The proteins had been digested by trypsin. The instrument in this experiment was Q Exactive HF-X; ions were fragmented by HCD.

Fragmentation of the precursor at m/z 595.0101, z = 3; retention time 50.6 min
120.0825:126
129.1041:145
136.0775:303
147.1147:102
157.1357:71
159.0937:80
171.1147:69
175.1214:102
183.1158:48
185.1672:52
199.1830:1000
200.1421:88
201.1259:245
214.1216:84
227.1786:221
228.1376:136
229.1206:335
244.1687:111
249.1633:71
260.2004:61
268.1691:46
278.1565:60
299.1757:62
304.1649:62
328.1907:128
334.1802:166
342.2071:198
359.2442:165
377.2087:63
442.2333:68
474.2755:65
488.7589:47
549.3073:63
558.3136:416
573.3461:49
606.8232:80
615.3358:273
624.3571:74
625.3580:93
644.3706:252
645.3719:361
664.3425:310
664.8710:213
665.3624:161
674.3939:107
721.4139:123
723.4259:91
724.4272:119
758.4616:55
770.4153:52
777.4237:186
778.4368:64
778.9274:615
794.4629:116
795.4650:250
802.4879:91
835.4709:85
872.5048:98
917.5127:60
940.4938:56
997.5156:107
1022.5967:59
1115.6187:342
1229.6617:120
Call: LIDIVNPTDKTVDALR (prob. 99%)
Chemical formula: C78H135N21O26
Calculated mass: 1781.9887 Da
Mass error: +11.1 ppm
Intensity explained: 55%
Bond coverage: 13 of 15
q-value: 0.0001
Taxon: Leuconostoc gelidum
Fragment annotation:
mz,ion
175.1214,y1
183.1158,TV-H2O internal
199.1830,a2
201.1259,TV internal
214.1216,VN internal
227.1786,b2
229.1206,ID internal
328.1907,DIV internal
342.2071,b3
359.2442,y3
442.2333,DIVN internal
474.2755,y4
549.3073,y10-H2O++
558.3136,y10++
573.3461,y5
606.8232,y11-NH3++
615.3358,y11++
664.8710,y12++
674.3939,y6
721.4139,y13++
770.4153,y14-NH3++
778.9274,y14++
802.4879,y7
835.4709,y15++
917.5127,y8
1115.6187,y10
1229.6617,y11